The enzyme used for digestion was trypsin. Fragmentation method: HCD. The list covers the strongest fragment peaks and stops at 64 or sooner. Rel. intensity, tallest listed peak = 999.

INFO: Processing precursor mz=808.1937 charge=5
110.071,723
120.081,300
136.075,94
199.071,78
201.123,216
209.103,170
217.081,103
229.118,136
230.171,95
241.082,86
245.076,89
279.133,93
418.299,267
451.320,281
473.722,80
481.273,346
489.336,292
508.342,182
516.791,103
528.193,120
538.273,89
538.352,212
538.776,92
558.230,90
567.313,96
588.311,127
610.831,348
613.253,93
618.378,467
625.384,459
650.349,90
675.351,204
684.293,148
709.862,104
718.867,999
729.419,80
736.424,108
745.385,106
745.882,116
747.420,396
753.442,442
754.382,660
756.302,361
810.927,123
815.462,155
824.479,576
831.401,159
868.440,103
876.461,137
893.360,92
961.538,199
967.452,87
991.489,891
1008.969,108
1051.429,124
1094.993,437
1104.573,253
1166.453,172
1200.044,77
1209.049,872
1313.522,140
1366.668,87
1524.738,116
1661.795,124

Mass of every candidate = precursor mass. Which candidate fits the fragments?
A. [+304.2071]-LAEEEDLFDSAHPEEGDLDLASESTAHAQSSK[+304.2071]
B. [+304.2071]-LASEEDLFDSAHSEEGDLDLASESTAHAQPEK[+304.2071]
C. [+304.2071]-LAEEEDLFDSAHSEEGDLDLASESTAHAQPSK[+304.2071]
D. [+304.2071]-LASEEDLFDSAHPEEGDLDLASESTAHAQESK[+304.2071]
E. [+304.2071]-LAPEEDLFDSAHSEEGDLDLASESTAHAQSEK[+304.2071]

Selected: A, [+304.2071]-LAEEEDLFDSAHPEEGDLDLASESTAHAQSSK[+304.2071].

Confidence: firm
Explained peaks: {"110.071": "imm(H)", "120.081": "imm(F)", "199.071": "SE-H2O internal", "201.123": "DL-CO internal", "209.103": "AH internal", "217.081": "SE internal", "229.118": "DL internal", "245.076": "ED internal", "418.299": "b1", "451.320": "y1", "481.273": "y6^2+", "489.336": "b2", "516.791": "y7^2+", "528.193": "PEEGD internal", "538.352": "y2", "567.313": "y8^2+", "610.831": "y9^2+", "618.378": "b3", "625.384": "y3", "675.351": "y10^2+", "709.862": "y11-H2O^2+", "718.867": "y11^2+", "745.385": "y12-H2O^2+", "745.882": "y12-H2O^2+ isotope", "747.420": "b4", "753.442": "y4", "754.382": "y12^2+", "810.927": "y13^2+", "824.479": "y5", "831.401": "b12^2+", "868.440": "y14^2+", "876.461": "b5", "961.538": "y6", "991.489": "b6", "1008.969": "b15^2+", "1094.993": "b17^2+", "1104.573": "b7", "1200.044": "b19-H2O^2+", "1209.049": "b19^2+", "1366.668": "b9", "1524.738": "b11", "1661.795": "b12"}